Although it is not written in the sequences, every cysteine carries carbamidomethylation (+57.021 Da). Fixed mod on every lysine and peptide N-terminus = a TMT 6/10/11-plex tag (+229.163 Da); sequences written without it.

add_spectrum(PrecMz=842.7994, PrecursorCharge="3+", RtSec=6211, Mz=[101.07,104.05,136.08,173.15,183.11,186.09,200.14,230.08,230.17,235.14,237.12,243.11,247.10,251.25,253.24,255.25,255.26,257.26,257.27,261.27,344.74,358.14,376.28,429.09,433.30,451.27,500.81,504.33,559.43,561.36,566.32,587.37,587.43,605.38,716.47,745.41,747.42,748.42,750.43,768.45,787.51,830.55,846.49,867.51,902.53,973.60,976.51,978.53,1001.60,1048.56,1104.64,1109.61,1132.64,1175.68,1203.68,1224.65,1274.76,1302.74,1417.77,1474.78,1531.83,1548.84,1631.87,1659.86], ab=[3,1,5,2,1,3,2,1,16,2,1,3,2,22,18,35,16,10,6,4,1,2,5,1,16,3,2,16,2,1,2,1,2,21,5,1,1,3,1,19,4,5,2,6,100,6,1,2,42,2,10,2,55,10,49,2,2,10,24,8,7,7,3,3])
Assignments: {"101.07": "Q immonium", "104.05": "M immonium", "136.08": "Y immonium", "186.09": "int GQ", "230.08": "int DGG", "230.17": "whole tag", "243.11": "int GGQ", "358.14": "int DGGQ", "376.28": "y1", "433.30": "y2", "504.33": "y3", "559.43": "a1", "587.37": "y4-H2O", "587.43": "b1", "605.38": "y4", "716.47": "b2", "750.43": "y5-H2O", "768.45": "y5", "787.51": "b3", "867.51": "y6", "902.53": "b4", "1001.60": "b5", "1109.61": "y9", "1132.64": "b6", "1175.68": "a7", "1203.68": "b7", "1224.65": "y10", "1274.76": "a8", "1302.74": "b8", "1417.77": "b9", "1474.78": "b10", "1531.83": "b11", "1659.86": "b12"}
Rank 1: KEADVMAVDGGQVYTAGK (secure, 99%)
Chemical formula: C102[13C]12H187N24[15N]3O34S; Calculated mass: 2525.3768 Da; Matched intensity: 72%; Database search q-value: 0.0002; From protein: Serotransferrin (A0A3Q2DRA0); Protein's organism: Cyprinodon variegatus; Measured neutral mass: 2525.376 Da; Residues whose order the peaks leave open: none

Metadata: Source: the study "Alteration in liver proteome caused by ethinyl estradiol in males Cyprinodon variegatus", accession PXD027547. The sample was sourced from Cyprinodon variegatus. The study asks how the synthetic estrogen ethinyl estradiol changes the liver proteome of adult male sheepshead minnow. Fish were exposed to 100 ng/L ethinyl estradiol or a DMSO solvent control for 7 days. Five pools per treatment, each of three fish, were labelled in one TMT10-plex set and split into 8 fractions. Sample conditions: run type: fraction series; material: liver; sex: male; TMT mix: 5 ethinyl estradiol 100 ng/L pools and 5 solvent control (DMSO) pools; time: 7 days exposure. The digest was prepared with trypsin. Measured on LTQ Orbitrap Elite.